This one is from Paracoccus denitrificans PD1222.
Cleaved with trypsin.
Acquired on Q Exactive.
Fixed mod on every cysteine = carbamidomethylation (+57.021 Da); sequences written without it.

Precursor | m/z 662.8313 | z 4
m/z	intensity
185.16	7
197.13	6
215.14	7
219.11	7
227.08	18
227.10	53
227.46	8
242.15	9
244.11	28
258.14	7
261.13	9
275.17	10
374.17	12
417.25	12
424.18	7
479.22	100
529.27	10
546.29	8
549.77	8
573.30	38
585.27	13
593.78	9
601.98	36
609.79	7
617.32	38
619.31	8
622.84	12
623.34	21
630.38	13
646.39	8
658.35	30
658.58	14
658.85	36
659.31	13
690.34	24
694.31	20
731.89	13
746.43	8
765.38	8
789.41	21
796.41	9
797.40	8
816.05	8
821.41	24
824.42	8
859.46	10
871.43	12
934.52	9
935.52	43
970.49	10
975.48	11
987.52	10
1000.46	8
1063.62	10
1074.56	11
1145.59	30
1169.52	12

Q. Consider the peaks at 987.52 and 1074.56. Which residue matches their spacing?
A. The gap comes to 87.04. The residue that fits is serine (S), residue mass 87.03.

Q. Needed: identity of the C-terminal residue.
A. Lysine (K).

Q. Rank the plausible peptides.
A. WGITRAEQDEFAVASQNKAEAAQK, probability 99%

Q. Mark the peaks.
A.
y6	617.32
y11++	573.30
y13++	658.35
y11	1145.59
b2	244.11
y23+++	821.41
b12-NH3++	694.31
parent-NH3++++	658.58
b10-NH3++	585.27
y14++	731.89
y4	417.25
b10-NH3	1169.52
y12++	622.84
y10	1074.56
b9++	529.27
y8	859.46
y9	987.52
y9-NH3	970.49
y2	275.17
internal AVA	242.15
y15++	796.41
b10++	593.78
b7-NH3	797.40
y5	546.29
y2-NH3	258.14
internal IT	215.14
internal FA	219.11
internal IT-H2O	197.13

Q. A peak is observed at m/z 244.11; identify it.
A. m/z 244.11 corresponds to b2, i.e. the first 2 residues (WG), charge 1+.